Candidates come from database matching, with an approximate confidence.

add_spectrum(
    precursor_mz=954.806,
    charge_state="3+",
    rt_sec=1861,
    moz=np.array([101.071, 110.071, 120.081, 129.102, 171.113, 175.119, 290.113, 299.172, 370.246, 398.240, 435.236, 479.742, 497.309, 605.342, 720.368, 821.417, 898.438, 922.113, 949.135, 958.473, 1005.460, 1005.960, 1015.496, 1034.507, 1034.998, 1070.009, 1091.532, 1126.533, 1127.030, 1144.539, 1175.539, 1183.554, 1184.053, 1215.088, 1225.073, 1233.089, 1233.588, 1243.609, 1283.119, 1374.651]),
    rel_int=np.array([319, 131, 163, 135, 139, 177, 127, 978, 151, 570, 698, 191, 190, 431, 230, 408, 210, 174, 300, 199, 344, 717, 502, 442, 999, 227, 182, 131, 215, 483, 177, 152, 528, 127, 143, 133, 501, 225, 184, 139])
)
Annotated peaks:
* 175.119 = y1 +R
* 435.236 = y3 +PY
* 605.342 = y5 +AV
* 720.368 = y6 +D
* 821.417 = y7 +T
* 958.473 = y8 +H
* 479.742 = y8^2
* 1015.496 = y9 +G
* 1144.539 = y10 +E
* 1243.609 = y11 +V
* 1374.651 = y12 +M
* 1005.460 = y17^2
* 1126.533 = y19^2 +NK
* 1183.554 = y20^2 +N
* 1233.089 = y21^2 +V
* 171.113 = b2 +VA
* 299.172 = b3 +Q
* 398.240 = b4 +V
* 497.309 = b5 +V
* 370.246 = a4
* 949.135 = p-NH3^3
* 101.071 = immonium Q
* 110.071 = immonium H
* 120.081 = immonium F
* 1005.960 = y17^2 iso1
* 1127.030 = y19^2 iso1
Top candidate: VAQVVNNKPDFEFMVEGHTDAVPYR
Confidence: near certain, 99%
Modifications: none
Formula: C128H192N34O39S
Calculated monoisotopic mass: 2861.3807 Da
Matched intensity: 67%
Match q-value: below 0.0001
Protein: OmpA/MotB domain protein (Celly_2774, F0RB14)
Species: Cellulophaga lytica
Neutral mass: 2861.396 Da
Order not fixed by the main ion series: V1-A2, N7-K8, P9-F13, A21-V22, P23-Y24

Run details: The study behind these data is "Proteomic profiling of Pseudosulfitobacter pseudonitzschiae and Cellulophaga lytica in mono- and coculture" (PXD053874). Species in the dataset: Cellulophaga lytica and Pseudosulfitobacter pseudonitzschiae. Recorded for this sample: material: cells from agar colonies; medium: RMAR agar (1.2% agar). Enzyme used for proteolysis: trypsin. Precursors were fragmented using HCD; instrument: Orbitrap Exploris 480.